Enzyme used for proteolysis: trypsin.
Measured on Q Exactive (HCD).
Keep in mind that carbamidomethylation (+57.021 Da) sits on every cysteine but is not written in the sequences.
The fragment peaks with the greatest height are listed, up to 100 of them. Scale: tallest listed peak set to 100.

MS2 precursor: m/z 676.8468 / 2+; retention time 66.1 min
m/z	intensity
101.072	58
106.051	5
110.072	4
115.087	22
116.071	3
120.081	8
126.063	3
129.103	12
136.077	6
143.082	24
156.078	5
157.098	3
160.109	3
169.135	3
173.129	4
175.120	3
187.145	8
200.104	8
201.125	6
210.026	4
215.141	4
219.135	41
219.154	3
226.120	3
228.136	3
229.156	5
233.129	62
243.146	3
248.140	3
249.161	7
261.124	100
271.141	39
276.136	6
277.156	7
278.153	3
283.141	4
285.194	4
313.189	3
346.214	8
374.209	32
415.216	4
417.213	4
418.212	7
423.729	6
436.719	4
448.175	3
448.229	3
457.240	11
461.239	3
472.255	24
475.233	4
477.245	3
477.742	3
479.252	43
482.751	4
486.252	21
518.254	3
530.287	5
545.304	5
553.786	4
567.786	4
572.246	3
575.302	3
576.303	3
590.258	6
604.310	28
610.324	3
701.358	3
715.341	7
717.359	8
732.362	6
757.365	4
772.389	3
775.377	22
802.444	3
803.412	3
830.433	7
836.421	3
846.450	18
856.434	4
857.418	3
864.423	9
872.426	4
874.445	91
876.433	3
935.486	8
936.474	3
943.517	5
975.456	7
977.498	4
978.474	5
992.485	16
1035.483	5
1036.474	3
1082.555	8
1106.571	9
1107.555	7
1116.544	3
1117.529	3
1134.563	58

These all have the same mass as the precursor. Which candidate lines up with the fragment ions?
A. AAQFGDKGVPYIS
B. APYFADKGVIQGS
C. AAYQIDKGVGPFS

Selected: A, AAQFGDKGVPYIS. Matched fragment ions of the b and y series: 15 for A, 3 for B and 2 for C.

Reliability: confident, 99%
Ion assignments: imm(Q) at 101.072, y1 at 106.051, a2 at 115.087, imm(F) at 120.081, GV-CO internal at 129.103, imm(Y) at 136.077, b2 at 143.082, GV internal at 157.098, AQ internal at 200.104, y2-H2O at 201.125, y2 at 219.135, PY-CO internal at 233.129, a3 at 243.146, QF-CO internal at 248.140, YI-CO internal at 249.161, PY internal at 261.124, b3 at 271.141, QF internal at 276.136, YI internal at 277.156, KGV internal at 285.194, PYI internal at 374.209, GVPY internal at 417.213, b4 at 418.212, y4-H2O at 461.239, b5 at 475.233, b10-H2O++ at 477.245, b10-NH3++ at 477.742, y4 at 479.252, b10++ at 486.252, b11++ at 567.786, b6-H2O at 572.246, b6 at 590.258, b8-H2O at 757.365, b8 at 775.377, a9 at 846.450, b9-H2O at 856.434, b9-NH3 at 857.418, b9 at 874.445, y9 at 935.486, y10 at 1082.555, a11 at 1106.571, b11-H2O at 1116.544, b11-NH3 at 1117.529, b11 at 1134.563